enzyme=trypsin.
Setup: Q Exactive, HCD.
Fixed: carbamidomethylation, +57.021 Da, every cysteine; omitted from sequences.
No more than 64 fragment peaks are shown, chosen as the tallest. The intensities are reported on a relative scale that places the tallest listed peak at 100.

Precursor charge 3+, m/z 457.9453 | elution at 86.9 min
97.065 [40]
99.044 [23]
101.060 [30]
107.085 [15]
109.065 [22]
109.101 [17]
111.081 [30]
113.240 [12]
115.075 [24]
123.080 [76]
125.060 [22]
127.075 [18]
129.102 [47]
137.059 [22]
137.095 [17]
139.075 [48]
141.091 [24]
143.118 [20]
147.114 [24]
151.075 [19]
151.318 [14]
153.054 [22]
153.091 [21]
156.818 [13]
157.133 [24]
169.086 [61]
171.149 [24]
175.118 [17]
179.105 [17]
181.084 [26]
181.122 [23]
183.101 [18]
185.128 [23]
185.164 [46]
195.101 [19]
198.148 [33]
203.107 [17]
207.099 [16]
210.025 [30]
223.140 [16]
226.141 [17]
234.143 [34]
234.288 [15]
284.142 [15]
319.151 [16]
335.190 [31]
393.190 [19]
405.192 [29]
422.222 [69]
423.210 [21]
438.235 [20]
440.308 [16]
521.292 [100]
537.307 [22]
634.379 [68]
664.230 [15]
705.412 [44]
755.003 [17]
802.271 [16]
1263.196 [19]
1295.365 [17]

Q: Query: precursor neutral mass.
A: 1370.814 Da. Working: subtract the proton mass 1.00728 from the m/z, then multiply by 3.

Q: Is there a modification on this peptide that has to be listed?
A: None to report.

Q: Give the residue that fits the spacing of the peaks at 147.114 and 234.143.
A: The gap equals 87.029 and corresponds to serine (S), which has a residue mass of 87.032.

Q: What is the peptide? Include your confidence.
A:
1. VLNGLGIAIVSTSK (0.99)

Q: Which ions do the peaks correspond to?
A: 147.114 y1, 234.143 y2, 335.190 y3, 422.222 y4, 521.292 y5, 634.379 y6, 705.412 y7, 129.102 y1-H2O, 405.192 y4-NH3, 203.107 y4-NH3(2+), 537.307 b6-NH3, 185.164 a2

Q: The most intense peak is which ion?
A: m/z 521.292 is due to y5, that is, the last 5 residues (VSTSK), charge 1+.

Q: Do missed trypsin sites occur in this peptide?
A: Zero missed sites.

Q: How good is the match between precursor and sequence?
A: The calculated m/z is 457.9450, so the error is +0.5 ppm.